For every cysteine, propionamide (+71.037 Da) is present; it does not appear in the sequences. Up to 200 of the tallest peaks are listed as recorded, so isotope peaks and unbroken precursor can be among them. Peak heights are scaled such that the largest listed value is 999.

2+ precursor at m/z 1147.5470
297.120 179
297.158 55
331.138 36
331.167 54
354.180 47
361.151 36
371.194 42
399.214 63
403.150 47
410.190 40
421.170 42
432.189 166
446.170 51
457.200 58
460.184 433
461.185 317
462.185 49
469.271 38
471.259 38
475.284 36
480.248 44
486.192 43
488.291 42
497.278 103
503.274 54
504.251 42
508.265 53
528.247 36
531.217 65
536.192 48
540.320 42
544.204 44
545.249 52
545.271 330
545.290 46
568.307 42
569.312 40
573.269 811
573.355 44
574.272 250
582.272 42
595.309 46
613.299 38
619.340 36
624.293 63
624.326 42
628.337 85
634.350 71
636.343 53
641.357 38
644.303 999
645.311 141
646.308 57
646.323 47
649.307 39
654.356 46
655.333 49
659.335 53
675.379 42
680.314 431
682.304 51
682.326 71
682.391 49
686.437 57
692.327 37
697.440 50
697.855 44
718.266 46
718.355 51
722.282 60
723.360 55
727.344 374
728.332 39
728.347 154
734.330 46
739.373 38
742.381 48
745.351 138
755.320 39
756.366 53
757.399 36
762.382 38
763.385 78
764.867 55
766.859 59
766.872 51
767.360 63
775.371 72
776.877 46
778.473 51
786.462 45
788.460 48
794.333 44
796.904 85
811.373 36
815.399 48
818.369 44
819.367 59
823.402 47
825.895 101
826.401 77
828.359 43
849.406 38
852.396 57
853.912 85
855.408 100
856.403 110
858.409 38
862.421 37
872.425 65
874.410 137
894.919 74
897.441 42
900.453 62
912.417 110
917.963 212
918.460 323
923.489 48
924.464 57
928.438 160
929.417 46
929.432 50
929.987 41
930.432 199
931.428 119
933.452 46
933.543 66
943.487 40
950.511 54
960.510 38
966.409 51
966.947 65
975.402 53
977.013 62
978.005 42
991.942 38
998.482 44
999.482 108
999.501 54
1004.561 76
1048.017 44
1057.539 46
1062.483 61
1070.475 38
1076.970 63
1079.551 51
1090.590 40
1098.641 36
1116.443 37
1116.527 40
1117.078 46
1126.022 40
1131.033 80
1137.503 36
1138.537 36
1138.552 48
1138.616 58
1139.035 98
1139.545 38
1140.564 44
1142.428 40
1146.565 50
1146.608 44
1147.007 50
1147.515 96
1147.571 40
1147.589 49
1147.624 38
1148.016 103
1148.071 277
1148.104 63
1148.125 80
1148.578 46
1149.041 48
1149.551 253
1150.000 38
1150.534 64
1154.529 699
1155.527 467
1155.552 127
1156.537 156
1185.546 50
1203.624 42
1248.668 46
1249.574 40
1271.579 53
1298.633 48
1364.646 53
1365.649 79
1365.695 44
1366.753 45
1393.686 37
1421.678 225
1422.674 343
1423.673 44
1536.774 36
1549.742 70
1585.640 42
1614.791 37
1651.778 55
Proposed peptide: (pyro)-QNAYIATQGPLPETM(ox)GDFWR
Match confidence: 90%
Modifications: cyclisation to pyroglutamate on the N-terminus and oxidation on M15
Chemical formula: C103H148N26O32S
Monoisotopic mass: 2293.0474 Da
Precursor mass error: +14.0 ppm
Share of listed intensity explained: 42%
Backbone bonds with an ion: 10 of 19
Taxon: Homo sapiens
Order not fixed by the main ion series: Q1-A3, P10-L11, P12-M15, G16-D17, F18-R20
Assignments:
297.12	b3
432.19	a4
460.18	b4
508.27	y3
545.27	a5
573.27	b5
574.27	b5 13C
644.30	b6
645.31	b6 13C
680.31	y5
727.34	b7-H2O
728.33	b7-NH3
728.35	b7-H2O 13C
745.35	b7
766.86	y13-NH3++
767.36	y13-NH3++ 13C
775.37	y13++
825.90	y14++
826.40	y14++ 13C
852.40	y15-H2O++
855.41	b8-H2O
856.40	b8-NH3
912.42	b9-H2O
917.96	y16++
918.46	y16++ 13C
930.43	b9
931.43	b9 13C
999.48	y17++
1138.54	parent-H2O++
1139.04	parent-NH3++
1139.55	parent-NH3++ 13C
1140.56	b11
1249.57	y10-H2O
1364.65	y11
1365.65	y11 13C
1421.68	y12
1422.67	y12 13C
1423.67	y12 13C2
1549.74	y13

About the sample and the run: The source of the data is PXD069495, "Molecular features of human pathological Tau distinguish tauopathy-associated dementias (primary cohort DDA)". Source species: Homo sapiens. Experimental condition: material: cerebral cortex; clinical group: chronic traumatic encephalopathy; extract: sarkosyl-insoluble fraction. The proteins had been digested by trypsin. Mass spectrometer used: timsTOF Pro.